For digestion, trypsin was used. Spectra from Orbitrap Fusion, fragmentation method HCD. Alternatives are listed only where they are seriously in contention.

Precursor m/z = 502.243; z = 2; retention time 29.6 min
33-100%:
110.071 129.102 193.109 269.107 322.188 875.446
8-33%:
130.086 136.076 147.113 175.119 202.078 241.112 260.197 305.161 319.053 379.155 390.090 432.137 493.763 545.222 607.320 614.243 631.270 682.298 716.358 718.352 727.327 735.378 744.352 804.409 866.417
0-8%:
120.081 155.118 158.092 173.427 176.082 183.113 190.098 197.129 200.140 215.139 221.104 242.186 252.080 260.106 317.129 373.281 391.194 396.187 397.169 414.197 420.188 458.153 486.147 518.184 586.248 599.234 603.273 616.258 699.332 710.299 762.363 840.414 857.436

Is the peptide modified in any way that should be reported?
None to report.

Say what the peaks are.
y1 (175.119); y2 (322.188); y5 (607.320); y6 (735.378); y7 (866.417); b2 (269.107); b3 (397.169); b6 (682.298); y1-NH3 (158.092); y2-NH3 (305.161); y3-NH3 (420.188); y6-NH3 (718.352); b3-H2O (379.155); a2 (241.112); int. MQ (260.106); int. MQG (317.129); int. QGID (414.197); immonium H (110.071); immonium F (120.081)

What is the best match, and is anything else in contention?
{"HMQGIDFR": "99%"}

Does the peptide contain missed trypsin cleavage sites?
No missed sites.

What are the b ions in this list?
b2, b3 and b6.